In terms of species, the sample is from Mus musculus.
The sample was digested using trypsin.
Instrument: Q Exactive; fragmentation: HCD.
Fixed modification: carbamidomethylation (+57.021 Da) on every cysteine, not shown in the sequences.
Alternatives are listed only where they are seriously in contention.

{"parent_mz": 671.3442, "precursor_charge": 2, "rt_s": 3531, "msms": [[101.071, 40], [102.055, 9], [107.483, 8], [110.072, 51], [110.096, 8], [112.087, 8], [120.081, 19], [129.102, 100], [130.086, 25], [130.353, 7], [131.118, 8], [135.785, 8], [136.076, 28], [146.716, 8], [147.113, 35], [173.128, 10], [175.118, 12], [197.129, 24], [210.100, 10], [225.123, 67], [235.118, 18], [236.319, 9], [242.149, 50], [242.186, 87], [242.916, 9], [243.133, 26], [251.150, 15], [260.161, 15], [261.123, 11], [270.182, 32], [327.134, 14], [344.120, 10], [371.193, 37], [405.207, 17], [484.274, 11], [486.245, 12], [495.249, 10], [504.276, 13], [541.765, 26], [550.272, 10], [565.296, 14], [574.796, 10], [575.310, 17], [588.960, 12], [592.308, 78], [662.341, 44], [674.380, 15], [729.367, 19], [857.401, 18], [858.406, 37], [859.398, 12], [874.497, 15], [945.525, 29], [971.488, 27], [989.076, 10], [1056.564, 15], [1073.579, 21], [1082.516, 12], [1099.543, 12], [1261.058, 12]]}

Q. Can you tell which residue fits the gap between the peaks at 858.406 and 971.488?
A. A difference of 113.082 is observed; it matches leucine or isoleucine (L/I), residue mass 113.084.

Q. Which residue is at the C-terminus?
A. The residue is lysine (K).

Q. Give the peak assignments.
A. immonium Q (101.071), a1 (102.055), immonium H (110.072), y1-H2O (129.102), y1-NH3 (130.086), immonium Y (136.076), y1 (147.113), b2-H2O (225.123), internal HP (235.118), internal IQ (242.149), b2 (243.133), b3 (371.193), b4 (484.274), y9²⁺ (486.245), y5 (495.249), y10-NH3²⁺ (541.765), y10²⁺ (550.272), y6 (592.308), p-H2O²⁺ (662.341), y7 (729.367), y8 (858.406), y9 (971.488), y10-NH3 (1082.516), y10 (1099.543)

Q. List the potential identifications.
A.
  [Acetyl]-SIQIEHPAGGYK (prob. 99%)

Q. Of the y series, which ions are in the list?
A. y1, y5, y6, y7, y8, y9 and y10.

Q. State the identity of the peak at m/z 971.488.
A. m/z 971.488 is y9: the last 9 residues (IEHPAGGYK), charge 1+.

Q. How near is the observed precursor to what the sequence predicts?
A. Referenced to the computed m/z of 671.3435, the error is +1.0 ppm.

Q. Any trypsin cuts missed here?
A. No missed cleavages.